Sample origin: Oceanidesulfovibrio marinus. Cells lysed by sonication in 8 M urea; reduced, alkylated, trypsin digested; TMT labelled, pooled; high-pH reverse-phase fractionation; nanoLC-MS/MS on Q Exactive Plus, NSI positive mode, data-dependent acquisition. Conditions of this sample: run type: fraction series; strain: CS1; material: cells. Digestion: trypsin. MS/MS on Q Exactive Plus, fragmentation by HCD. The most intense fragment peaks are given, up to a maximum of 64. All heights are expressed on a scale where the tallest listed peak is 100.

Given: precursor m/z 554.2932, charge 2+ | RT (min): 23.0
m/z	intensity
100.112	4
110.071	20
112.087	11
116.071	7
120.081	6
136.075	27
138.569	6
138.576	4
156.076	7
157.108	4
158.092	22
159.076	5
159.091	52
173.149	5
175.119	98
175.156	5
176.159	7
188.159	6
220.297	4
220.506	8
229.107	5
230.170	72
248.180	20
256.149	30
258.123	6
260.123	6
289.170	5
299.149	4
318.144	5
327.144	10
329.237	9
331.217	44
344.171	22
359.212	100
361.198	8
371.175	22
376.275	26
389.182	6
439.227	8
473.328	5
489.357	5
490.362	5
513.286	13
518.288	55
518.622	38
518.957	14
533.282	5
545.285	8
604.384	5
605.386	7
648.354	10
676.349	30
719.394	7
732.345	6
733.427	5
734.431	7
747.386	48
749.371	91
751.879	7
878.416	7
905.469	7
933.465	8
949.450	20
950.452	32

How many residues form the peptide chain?
7 residues in total.

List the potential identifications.
(tmt)-EPGYAWR (very high)

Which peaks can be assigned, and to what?
175.119 = y1, 361.198 = y2, 749.371 = y6, 359.212 = b1, 513.286 = b3, 676.349 = b4, 747.386 = b5, 933.465 = b6, 157.108 = y1-H2O, 158.092 = y1-NH3, 344.171 = y2-NH3, 732.345 = y6-NH3, 331.217 = a1, 648.354 = a4, 719.394 = a5, 905.469 = a6, 545.285 = parent-H2O^2+, 258.123 = int. AW, 318.144 = int. PGY, 389.182 = int. PGYA, 112.087 = imm. R-NH3, 136.075 = imm. Y, 159.091 = imm. W, 230.170 = whole tag